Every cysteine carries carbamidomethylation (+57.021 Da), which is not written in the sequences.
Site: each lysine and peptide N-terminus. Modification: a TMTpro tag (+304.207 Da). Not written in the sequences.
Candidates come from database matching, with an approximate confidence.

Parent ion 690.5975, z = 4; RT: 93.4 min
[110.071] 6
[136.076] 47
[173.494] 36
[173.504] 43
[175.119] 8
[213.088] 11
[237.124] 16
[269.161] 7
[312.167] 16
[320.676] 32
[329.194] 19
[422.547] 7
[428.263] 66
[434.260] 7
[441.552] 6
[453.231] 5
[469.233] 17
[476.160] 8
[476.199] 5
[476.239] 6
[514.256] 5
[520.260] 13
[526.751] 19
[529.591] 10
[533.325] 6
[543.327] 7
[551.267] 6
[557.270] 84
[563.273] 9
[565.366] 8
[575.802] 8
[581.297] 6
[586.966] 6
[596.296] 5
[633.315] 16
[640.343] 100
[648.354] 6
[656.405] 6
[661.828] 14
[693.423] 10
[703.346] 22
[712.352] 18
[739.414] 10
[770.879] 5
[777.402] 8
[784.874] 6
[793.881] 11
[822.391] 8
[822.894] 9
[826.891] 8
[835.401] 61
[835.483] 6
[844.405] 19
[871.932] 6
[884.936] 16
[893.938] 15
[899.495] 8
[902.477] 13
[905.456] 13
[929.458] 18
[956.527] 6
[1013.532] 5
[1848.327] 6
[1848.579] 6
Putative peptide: THIQDNHDGTYTVAYVPDVPGR
Probability: 0.99
PTMs: only the fixed ones
Elemental formula: C115[13C]7H184N32[15N]2O39
Calculated monoisotopic mass: 2758.3635 Da
Share of listed intensity explained: 63%
Bonds covered: 17 of 21
From protein: Filamin-A (Flna, Q8BTM8)
Protein's organism: Mus musculus
Precursor neutral mass: 2758.361 Da
Assignments:
- y(1), 175.119
- y(3), 329.194
- y(4), 428.263
- y(6), 640.343
- y(6)²⁺, 320.676
- y(7), 739.414
- y(8), 902.477
- y(19)⁴⁺, 526.751
- b(2), 543.327
- b(3), 656.405
- b(5), 899.495
- b(6), 1013.532
- b(7)²⁺, 575.802
- b(8)²⁺, 633.315
- b(8)³⁺, 422.547
- b(9)²⁺, 661.828
- b(9)³⁺, 441.552
- b(10)²⁺, 712.352
- b(11)²⁺, 793.881
- b(11)³⁺, 529.591
- b(12)²⁺, 844.405
- b(12)³⁺, 563.273
- b(13)²⁺, 893.938
- b(13)³⁺, 596.296
- b(14)²⁺, 929.458
- y(3)-NH3, 312.167
- b(10)-H2O²⁺, 703.346
- b(11)-H2O²⁺, 784.874
- b(12)-H2O²⁺, 835.401
- b(13)-H2O²⁺, 884.936
- internal PD, 213.088
- immonium H, 110.071
- immonium Y, 136.076
Probably mixed in: EVDEQM[+15.9949]LNVQNK (3+, m/z 691.04): b(2) 533.325, y(2) 565.366, b(3) 648.354, y(3) 693.423, b(4) 777.402, b(5) 905.456

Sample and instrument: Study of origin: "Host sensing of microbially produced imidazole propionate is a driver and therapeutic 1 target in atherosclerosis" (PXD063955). The biological material was derived from Mus musculus. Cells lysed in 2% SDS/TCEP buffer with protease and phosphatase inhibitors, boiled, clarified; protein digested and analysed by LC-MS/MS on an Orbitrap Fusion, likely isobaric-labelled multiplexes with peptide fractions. Proteolysis was carried out with trypsin. Peptides were fragmented with HCD and the spectra were recorded on Orbitrap Fusion.